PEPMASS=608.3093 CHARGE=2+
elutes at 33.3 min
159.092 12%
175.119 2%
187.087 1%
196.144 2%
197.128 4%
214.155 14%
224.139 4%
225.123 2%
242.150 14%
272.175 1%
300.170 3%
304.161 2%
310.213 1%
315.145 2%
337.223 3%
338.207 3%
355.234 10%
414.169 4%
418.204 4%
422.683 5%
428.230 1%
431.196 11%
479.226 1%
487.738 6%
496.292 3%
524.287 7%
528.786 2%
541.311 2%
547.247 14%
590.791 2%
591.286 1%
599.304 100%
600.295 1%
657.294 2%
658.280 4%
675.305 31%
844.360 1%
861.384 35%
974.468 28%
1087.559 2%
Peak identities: 175.12 (y1+), 304.16 (y2+), 418.20 (y3+), 547.25 (y4+), 675.31 (y5+), 861.38 (y6+), 431.20 (y6++), 974.47 (y7+), 487.74 (y7++), 1087.56 (y8+), 242.15 (b2+), 355.23 (b3+), 541.31 (b4+), 657.29 (y5-H2O+), 658.28 (y5-NH3+), 844.36 (y6-NH3+), 422.68 (y6-NH3++), 479.23 (y7-NH3++), 224.14 (b2-H2O+), 225.12 (b2-NH3+), 337.22 (b3-H2O+), 338.21 (b3-NH3+), 524.29 (b4-NH3+), 214.16 (a2+), 599.30 (parent-H2O++), 272.18 (int(LW-CO)), 300.17 (int(LW)), 315.15 (int(WQ)), 428.23 (int(LWQ)), 159.09 (Imm-W)
Ranked matches: {"QLLWQENER": "very high, 99%"}
Modifications: none | Elemental formula: C53H82N16O17 | Theoretical neutral mass: 1214.6044 Da | Cleavages seen: 8 of 8 | Order not fixed by the main ion series: none

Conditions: The sample: run type: standard. Ion dissociation was performed by HCD. These are synthetic peptides, not a digest.